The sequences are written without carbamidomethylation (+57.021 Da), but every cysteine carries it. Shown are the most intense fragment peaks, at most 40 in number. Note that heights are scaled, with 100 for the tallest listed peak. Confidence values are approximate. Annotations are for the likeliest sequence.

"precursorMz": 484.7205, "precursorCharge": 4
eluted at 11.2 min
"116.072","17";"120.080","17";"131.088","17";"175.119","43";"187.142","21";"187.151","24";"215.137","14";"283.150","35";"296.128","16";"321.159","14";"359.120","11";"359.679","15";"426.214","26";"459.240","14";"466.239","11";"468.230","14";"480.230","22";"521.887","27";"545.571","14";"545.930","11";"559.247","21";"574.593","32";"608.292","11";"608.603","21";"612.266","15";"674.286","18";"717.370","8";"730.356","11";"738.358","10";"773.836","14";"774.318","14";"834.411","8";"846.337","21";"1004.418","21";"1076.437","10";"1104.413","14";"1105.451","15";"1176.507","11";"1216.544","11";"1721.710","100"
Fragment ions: 175.119 [y1 +R], 359.679 [y5^2+], 426.214 [y10^3+], 521.887 [y13^3+ +GDD], 545.571 [y14^3+ +A], 1721.710 [y15 +S], 574.593 [y15^3+], 215.137 [b2 +LT], 674.286 [b13^2+], 773.836 [y13-NH3^2+], 187.142 [a2], 480.230 [precursor-H2O^4+], 359.120 [internal AGDD]
Match: LTSAGDDAERSDEEERR
Probability correct: 90%
Chemical formula: C74H122N26O35
Theoretical neutral mass: 1934.8566 Da
Precursor mass error: -1.9 ppm
Bond coverage: 7 of 16
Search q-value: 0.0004
Precursor neutral mass: 1934.853 Da

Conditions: Sample details: organism: Mycobacterium bovis BCG; medium: Sauton medium; extract: SDS-PAGE gel band, in-gel trypsin digest. Proteins were subjected to digestion with trypsin. Note that the instrument was TripleTOF 5600.